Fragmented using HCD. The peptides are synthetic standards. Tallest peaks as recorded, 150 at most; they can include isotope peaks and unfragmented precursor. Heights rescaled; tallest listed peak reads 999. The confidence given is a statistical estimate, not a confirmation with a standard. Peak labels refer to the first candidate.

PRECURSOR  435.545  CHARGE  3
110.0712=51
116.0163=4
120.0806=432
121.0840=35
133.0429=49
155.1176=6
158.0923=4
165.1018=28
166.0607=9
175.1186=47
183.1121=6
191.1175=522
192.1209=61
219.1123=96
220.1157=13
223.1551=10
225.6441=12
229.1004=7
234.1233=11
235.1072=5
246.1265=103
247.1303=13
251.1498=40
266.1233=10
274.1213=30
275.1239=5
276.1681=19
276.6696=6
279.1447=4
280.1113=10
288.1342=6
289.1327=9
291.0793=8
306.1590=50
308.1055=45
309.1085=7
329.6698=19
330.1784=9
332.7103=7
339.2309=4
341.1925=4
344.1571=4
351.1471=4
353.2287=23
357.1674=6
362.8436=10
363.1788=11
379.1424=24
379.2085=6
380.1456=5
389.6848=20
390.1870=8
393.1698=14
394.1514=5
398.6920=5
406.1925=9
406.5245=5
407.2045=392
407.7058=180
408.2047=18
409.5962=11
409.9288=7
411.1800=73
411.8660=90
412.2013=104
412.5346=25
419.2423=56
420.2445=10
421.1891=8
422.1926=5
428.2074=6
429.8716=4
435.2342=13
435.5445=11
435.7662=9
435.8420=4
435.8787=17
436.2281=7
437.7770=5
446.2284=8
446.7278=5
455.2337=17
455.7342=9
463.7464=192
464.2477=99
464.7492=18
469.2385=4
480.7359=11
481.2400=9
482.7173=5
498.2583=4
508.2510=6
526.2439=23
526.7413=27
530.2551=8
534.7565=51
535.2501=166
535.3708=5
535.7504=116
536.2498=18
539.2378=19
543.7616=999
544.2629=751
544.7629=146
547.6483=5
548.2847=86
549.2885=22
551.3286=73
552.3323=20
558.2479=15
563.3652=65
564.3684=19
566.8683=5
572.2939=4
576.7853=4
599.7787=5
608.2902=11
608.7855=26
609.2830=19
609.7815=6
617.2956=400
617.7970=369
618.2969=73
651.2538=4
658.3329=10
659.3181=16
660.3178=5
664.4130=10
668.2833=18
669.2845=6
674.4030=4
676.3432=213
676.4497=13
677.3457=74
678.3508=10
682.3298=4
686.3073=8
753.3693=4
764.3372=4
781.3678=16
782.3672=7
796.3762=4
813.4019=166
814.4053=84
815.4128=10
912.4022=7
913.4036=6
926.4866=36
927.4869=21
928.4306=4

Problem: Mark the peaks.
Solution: 110.0712: imm H; 120.0806: imm F; 121.0840: imm F iso1; 133.0429: imm C(cam); 158.0923: y1-NH3; 175.1186: y1; 191.1175: a2; 192.1209: a2 iso1; 219.1123: b2; 220.1157: b2 iso1; 223.1551: int LH-CO; 246.1265: int C(cam)L-CO; 247.1303: int C(cam)L-CO iso1; 251.1498: int LH; 266.1233: int HQ; 274.1213: int C(cam)L; 275.1239: int C(cam)L iso1; 280.1113: int FC(cam)-CO; 289.1327: y2-NH3; 306.1590: y2; 308.1055: int FC(cam); 309.1085: int FC(cam) iso1; 329.6698: y5-H2O++; 351.1471: a3; 362.8436: y8+++; 363.1788: y8+++ iso1; 379.1424: b3; 379.2085: int LHQ; 380.1456: b3 iso1; 398.6920: y6-NH3++; 407.2045: y6++; 407.7058: y6++ iso1; 408.2047: y6++ iso2; 411.1800: int C(cam)LH; 411.8660: y9+++; 412.2013: y9+++ iso1; 412.5346: y9+++ iso2; 419.2423: y3; 420.2445: y3 iso1; 421.1891: int FC(cam)L; 422.1926: int FC(cam)L iso1; 429.8716: precursor-NH3+++; 435.5445: precursor+++; 435.8787: precursor+++ iso1; 455.2337: y7-NH3++; 455.7342: y7-NH3++ iso1; 463.7464: y7++; 464.2477: y7++ iso1; 464.7492: y7++ iso2; 508.2510: int LHQE; 534.7565: y8-H2O++; 535.2501: y8-NH3++; 535.7504: y8-NH3++ iso1; 536.2498: y8-NH3++ iso2; 539.2378: int C(cam)LHQ; 543.7616: y8++; 544.2629: y8++ iso1; 544.7629: y8++ iso2; 548.2847: y4; 549.2885: y4 iso1; 558.2479: int FC(cam)LH; 608.2902: y9-H2O++; 608.7855: y9-NH3++; 609.2830: y9-NH3++ iso1; 609.7815: y9-NH3++ iso2; 617.2956: y9++; 617.7970: y9++ iso1; 618.2969: y9++ iso2; 658.3329: y5-H2O; 659.3181: y5-NH3; 660.3178: y5-NH3 iso1; 676.3432: y5; 677.3457: y5 iso1; 678.3508: y5 iso2; 796.3762: y6-NH3; 813.4019: y6; 814.4053: y6 iso1; 815.4128: y6 iso2; 926.4866: y7; 927.4869: y7 iso1

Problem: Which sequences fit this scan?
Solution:
* AFC(cam)LHQEIMR (prob. 99%)